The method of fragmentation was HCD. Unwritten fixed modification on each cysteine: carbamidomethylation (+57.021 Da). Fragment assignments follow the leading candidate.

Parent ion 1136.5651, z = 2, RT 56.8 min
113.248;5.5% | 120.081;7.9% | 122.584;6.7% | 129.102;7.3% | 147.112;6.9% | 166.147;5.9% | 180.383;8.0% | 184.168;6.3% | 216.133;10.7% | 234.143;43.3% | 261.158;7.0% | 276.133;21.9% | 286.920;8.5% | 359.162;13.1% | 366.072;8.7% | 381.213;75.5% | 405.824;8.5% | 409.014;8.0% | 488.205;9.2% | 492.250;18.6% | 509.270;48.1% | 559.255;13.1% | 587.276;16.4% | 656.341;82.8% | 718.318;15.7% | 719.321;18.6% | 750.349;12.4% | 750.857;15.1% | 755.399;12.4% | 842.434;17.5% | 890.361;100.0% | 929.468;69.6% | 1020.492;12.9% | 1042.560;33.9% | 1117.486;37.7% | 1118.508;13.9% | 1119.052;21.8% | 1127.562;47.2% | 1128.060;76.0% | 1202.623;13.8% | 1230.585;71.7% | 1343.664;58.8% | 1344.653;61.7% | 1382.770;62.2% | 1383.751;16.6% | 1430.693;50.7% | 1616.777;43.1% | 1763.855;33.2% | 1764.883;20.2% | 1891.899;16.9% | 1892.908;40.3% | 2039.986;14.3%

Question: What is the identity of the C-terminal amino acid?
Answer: Lysine, K.

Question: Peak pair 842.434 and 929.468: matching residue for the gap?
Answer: Here the gap is 87.034, a match for serine (S) with its residue mass of 87.032.

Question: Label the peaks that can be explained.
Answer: 890.361 b8+ | 656.341 y5+ | 1128.060 precursor-NH3++ | 381.213 y3+ | 1230.585 b11+ | 929.468 y8+ | 1382.770 y12+ | 1343.664 b12+ | 1430.693 b13+ | 509.270 y4+ | 1127.562 precursor-H2O++ | 234.143 y2+ | 1616.777 b15+ | 1117.486 b10+ | 1042.560 y9+ | 1763.855 b16+ | 276.133 internal-FQ | 492.250 y4-NH3+ | 842.434 y7+ | 1891.899 b17+ | 587.276 b5+ | 718.318 b6+ | 750.857 b14-NH3++ | 559.255 b10++ | 359.162 b3+ | 750.349 b14-H2O++ | 755.399 y6+ | 216.133 y2-H2O+ | 488.205 b4+ | 120.081 imm. F | 129.102 y1-H2O+ | 147.112 y1+

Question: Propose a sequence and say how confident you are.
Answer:
1. SRDEVMGDNLLLSSVFQFSK | 99%

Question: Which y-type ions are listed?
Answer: y1, y2, y3, y4, y5, y6, y7, y8, y9 and y12.